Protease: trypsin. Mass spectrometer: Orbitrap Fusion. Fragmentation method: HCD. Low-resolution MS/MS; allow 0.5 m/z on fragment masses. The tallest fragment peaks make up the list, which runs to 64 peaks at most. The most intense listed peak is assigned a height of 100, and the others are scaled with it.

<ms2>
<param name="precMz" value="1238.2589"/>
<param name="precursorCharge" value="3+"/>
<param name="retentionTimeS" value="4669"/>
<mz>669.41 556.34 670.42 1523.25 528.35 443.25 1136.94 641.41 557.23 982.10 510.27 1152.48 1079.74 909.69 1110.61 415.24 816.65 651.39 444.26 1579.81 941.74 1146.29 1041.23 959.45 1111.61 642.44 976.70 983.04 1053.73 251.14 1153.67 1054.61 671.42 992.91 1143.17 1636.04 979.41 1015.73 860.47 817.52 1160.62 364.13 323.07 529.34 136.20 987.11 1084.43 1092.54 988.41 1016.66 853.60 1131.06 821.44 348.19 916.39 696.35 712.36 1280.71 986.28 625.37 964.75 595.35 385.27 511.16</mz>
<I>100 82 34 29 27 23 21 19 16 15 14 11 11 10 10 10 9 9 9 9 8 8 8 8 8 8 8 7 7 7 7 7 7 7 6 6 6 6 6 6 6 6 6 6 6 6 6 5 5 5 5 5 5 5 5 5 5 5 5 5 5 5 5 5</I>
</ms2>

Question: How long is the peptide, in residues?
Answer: 35 residues in total.

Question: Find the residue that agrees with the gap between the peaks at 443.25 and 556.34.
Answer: Between the peaks lies a gap of 113.09, matching leucine or isoleucine (L/I), for which the residue mass is 113.08.

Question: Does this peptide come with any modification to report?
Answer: No, none.

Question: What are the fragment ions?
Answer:
mz,ion
510.27,y4
625.37,y5 +D
696.35,y6 +A
1110.61,y10
1280.71,y12 +GL
909.69,y17++
1636.04,y31++
1136.94,y32+++ +H
443.25,b4
556.34,b5 +L
669.41,b6 +L
853.60,b8 +PS
1079.74,b10 +PE
1041.23,b20++
979.41,y8-NH3
1092.54,y10-H2O
651.39,b6-H2O
415.24,a4
528.35,a5
136.20,imm Y
444.26,b4 isotope
511.16,y4 isotope
557.23,b5 isotope
670.42,b6 isotope
1111.61,y10 isotope

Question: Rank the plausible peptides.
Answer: SFAHLLPSPEPSPEGSYVGQHSQGLGGHYADSYLK - almost certain

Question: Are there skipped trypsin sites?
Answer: Zero.